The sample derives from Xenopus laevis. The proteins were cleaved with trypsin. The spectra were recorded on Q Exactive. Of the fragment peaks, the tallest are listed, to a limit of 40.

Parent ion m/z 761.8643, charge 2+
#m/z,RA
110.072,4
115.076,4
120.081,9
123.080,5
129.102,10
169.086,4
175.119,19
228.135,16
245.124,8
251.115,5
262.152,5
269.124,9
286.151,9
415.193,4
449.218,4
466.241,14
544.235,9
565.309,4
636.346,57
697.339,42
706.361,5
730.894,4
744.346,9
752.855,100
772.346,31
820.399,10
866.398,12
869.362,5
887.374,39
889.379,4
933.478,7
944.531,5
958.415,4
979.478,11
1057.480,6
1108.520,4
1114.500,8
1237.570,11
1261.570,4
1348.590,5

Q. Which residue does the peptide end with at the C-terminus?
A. Arginine, R.

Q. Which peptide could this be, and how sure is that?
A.
  EREELDDAVGFSR (0.99)

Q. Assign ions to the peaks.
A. 120.081 immonium F | 175.119 y1 | 228.135 internal-AVG | 245.124 y2-NH3 | 262.152 y2 | 269.124 b2-NH3 | 286.151 b2 | 415.193 b3 | 449.218 y4-NH3 | 466.241 y4 | 544.235 b4 | 565.309 y5 | 636.346 y6 | 697.339 y12++ | 752.855 p-H2O++ | 772.346 b6 | 866.398 y8 | 869.362 b7-H2O | 887.374 b7 | 958.415 b8 | 979.478 y9 | 1057.480 b9 | 1108.520 y10 | 1114.500 b10 | 1237.570 y11 | 1261.570 b11 | 1348.590 b12

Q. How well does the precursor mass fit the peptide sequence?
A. By calculation the m/z is 761.8603, which means an error of +5.3 ppm.

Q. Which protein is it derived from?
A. Poly(A)-specific ribonuclease PARN (parn, Q90ZA1), residues 259 to 271; it is shared, with other genes numbering 1.